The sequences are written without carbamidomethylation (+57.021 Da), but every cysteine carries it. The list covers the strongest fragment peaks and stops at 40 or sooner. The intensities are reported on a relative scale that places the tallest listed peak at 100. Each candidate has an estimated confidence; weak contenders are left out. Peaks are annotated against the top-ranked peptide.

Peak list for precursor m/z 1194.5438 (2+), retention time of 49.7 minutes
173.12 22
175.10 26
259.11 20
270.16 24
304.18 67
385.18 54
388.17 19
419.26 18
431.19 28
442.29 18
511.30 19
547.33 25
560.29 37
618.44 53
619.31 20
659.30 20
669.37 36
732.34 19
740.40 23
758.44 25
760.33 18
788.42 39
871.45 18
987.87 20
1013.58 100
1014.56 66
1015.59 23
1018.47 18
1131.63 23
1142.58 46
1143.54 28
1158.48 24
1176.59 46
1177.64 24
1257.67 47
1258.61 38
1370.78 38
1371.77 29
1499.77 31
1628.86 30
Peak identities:
175.10	y1 +R
304.18	y2 +E
419.26	y3 +D
547.33	y5 +GA
618.44	y6 +A
788.42	y8 +GL
1013.58	y10 +PQ
1142.58	y11 +E
1257.67	y12 +D
1370.78	y13 +L
1499.77	y14 +E
1628.86	y15 +E
173.12	b2 +TA
431.19	b4 +EE
560.29	b5 +E
760.33	b7 +SL
1018.47	b9 +EE
1131.63	b10 +L
871.45	b8-H2O
732.34	a7
1014.56	y10 isotope
1143.54	y11 isotope
1258.61	y12 isotope
1371.77	y13 isotope
Top hit: TAEEESLEELDEPQGLAGADER
Confidence: 99%
Modified residues: none
Chemical formula: C97H154N26O44
Calculated monoisotopic mass: 2387.0612 Da
Mass error: +4.9 ppm
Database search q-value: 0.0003
Source protein: C2 domain-containing protein (Tb07.28B13.500, Q57WH0)
Measured neutral mass: 2387.073 Da

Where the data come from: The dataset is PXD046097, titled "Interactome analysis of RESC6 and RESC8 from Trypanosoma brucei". Sample origin: Trypanosoma brucei. The study asks how the organizer protein RESC14 shapes protein interactions within the RNA editing substrate binding complex in Trypanosoma brucei mitochondria. RESC6 and RESC8 were TurboID-tagged in a RESC14 RNAi background, biotinylated mitochondrial proteins were pulled down with streptavidin, and the parental 29-13 cells served as the negative control. Experimental condition: strain: procyclic form 29-13; material: mitochondrial extract; extract: streptavidin pulldown of biotinylated proteins; genotype: RESC8-TurboID, RESC14 RNAi. Proteolytic enzyme: trypsin. The instrument in this experiment was Orbitrap Fusion Lumos; ions were fragmented by HCD. The fragment scans are low resolution (about ±0.5 m/z).